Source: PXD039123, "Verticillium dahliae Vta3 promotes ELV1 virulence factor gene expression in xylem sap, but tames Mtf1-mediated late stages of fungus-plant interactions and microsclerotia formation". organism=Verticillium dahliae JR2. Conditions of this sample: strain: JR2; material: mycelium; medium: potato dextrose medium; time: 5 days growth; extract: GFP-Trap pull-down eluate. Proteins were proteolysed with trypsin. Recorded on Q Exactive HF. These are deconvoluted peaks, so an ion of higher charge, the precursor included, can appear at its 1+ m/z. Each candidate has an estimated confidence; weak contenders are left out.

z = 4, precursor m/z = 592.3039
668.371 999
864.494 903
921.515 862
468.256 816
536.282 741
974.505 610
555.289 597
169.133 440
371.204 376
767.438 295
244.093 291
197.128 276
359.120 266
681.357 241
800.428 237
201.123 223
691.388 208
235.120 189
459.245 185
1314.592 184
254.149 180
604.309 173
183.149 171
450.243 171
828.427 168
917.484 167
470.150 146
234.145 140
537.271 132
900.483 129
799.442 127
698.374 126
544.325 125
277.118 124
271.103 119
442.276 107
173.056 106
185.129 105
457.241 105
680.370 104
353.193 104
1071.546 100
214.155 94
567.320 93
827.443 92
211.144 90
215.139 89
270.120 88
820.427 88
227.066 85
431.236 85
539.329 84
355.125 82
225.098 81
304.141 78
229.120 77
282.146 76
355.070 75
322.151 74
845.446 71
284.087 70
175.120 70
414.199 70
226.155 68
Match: QLKVDGGFEDGADLGPVISPHSK, very high
Chemical formula: C104H164N28O35 | Calculated mass: 2365.1914 Da | Precursor mass error: -2.1 ppm | Share of listed intensity explained: 71% | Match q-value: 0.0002 | Observed mass: 2365.186 Da | Residues the ladder does not order: Q1-G7, D10-L14, S22-K23
Marked peaks:
ion	m/z
y2	234.145
y3	371.204
y4	468.256
y5	555.289
y6	668.371
y7	767.438
y8	864.494
y9	921.515
b7	698.374
b8	845.446
b9	974.505
y3-H2O	353.193
y4-H2O	450.243
y5-H2O	537.271
b4-H2O++	226.155
b5-NH3	567.320
b7-H2O	680.370
b7-NH3	681.357
b8-H2O	827.443
b8-NH3	828.427
b13-H2O	1314.592
a2	214.155
int PV-CO	169.133
int DG	173.056
int PV	197.128
int IS	201.123
int HS	225.098
int DL	229.120
int PH	235.120
int DGA	244.093
int GPV	254.149
int FE	277.118
int SPH-H2O	304.141
int SPH	322.151
int DGAD	359.120